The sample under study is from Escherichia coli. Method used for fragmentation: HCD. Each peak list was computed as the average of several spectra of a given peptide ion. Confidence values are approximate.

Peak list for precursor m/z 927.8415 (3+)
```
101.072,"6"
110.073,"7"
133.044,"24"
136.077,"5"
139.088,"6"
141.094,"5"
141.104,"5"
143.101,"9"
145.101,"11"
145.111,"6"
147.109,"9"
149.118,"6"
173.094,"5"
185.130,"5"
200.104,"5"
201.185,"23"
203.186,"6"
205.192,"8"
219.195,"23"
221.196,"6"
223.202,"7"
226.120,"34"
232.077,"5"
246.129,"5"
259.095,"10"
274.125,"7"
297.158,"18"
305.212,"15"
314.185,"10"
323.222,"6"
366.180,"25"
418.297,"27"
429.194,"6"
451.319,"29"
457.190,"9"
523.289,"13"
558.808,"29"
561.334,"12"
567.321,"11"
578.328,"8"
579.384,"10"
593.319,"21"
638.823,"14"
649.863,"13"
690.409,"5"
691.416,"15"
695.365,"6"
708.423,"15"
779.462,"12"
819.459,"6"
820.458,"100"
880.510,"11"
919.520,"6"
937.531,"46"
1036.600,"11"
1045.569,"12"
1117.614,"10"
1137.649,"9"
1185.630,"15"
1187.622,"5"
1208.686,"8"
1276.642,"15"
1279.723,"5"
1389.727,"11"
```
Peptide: [iTRAQ8plex]-IC[Carbamidomethyl]LEPQAC[Carbamidomethyl]LLAATVGTAEQK[iTRAQ8plex]
Conf.: 99%
PTMs: an iTRAQ 8-plex tag on the N-terminus, carbamidomethylation on C2, carbamidomethylation on C8 and an iTRAQ 8-plex tag on K20
Calculated mass: 2780.5026 Da
Cleavages seen: 17 of 19
Taxon: Escherichia coli
Interpreted peaks: immonium Q = 101.072, immonium C(cam) = 133.044, int AT-CO = 145.101, int AT = 173.094, int LA = 185.130, int QA = 200.104, int PQ = 226.120, int AC[Carbamidomethyl] = 232.077, int C[Carbamidomethyl]L-CO = 246.129, int C[Carbamidomethyl]L = 274.125, int PQA = 297.158, cleaved tag = 305.212, b1 = 418.297, y1 = 451.319, int PQAC[Carbamidomethyl] = 457.190, b2 = 578.328, y2 = 579.384, y3-H2O = 690.409, b3 = 691.416, y3 = 708.423, y4 = 779.462, b4 = 820.458, y5 = 880.510, y6-H2O = 919.520, y6 = 937.531, y7 = 1036.600, b6 = 1045.569, y8 = 1137.649, y9 = 1208.686, b8 = 1276.642, y10 = 1279.723, b9 = 1389.727